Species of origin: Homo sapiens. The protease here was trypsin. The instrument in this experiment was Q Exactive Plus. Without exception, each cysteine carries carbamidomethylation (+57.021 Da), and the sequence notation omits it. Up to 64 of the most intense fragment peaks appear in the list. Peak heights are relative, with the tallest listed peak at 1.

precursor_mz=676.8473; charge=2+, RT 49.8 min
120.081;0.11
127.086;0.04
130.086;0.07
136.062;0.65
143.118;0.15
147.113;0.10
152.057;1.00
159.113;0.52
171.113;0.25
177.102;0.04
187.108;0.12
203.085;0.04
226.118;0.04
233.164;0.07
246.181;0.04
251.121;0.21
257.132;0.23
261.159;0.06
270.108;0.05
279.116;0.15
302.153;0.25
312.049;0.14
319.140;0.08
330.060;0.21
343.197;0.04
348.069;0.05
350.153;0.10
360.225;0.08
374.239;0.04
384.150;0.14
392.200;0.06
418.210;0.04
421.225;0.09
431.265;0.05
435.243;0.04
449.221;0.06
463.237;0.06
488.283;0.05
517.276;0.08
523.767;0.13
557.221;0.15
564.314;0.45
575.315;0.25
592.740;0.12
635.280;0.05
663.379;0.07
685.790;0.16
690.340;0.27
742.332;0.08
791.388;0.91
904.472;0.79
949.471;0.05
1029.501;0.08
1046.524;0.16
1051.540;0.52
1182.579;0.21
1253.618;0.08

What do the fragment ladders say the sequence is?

The precursor ion at m/z 676.8473 carries charge 2+, so its neutral mass is 1351.680 Da.

y series from the C-terminal end, starting value H2O + H+ (19.018):
y1 147.113: +128.095 = K
y3 374.239: +227.126 = possibly A + R, or L/I + N, or Q + V
y4 488.283: +114.044 = N
y5 575.315: +87.032 = S
y6 690.340: +115.025 = D
y7 791.388: +101.048 = T
y8 904.472: +113.084 = L/I
y9 1051.540: +147.068 = F
y10 1182.579: +131.039 = M
y11 1253.618: +71.039 = A
From: last y ion; to: whole peptide (MH+); difference: 99.07 = V

b series, reading in from the N-terminus, initial value a proton (1.007):
b2 171.113: +170.106 = possibly A + V, or G + L/I
b3 302.153: +131.040 = M
b4 449.221: +147.068 = F

That gives VAMFLTDSN[227.126]K; these steps do not settle the rest. Leu and Ile weigh the same, so both are written L.

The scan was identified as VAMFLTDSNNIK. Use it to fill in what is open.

Gap 227.126 -> NI (227.127)
Whole peptide: calculated 1351.681 Da, measured 1351.680.

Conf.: high, 99%
Interpreted peaks: 120.081 (imm. F), 130.086 (y_1-NH3), 143.118 (a_2), 147.113 (y_1), 171.113 (b_2), 203.085 (int(AM)), 233.164 (int(FL-CO)), 251.121 (int(MF-CO)), 261.159 (int(FL)), 279.116 (int(MF)), 302.153 (b_3), 350.153 (int(AMF)), 374.239 (y_3), 392.200 (int(MFL)), 421.225 (a_4), 449.221 (b_4), 463.237 (int(AMFL)), 488.283 (y_4), 575.315 (y_5), 690.340 (y_6), 791.388 (y_7), 904.472 (y_8), 1051.540 (y_9), 1182.579 (y_10), 1253.618 (y_11)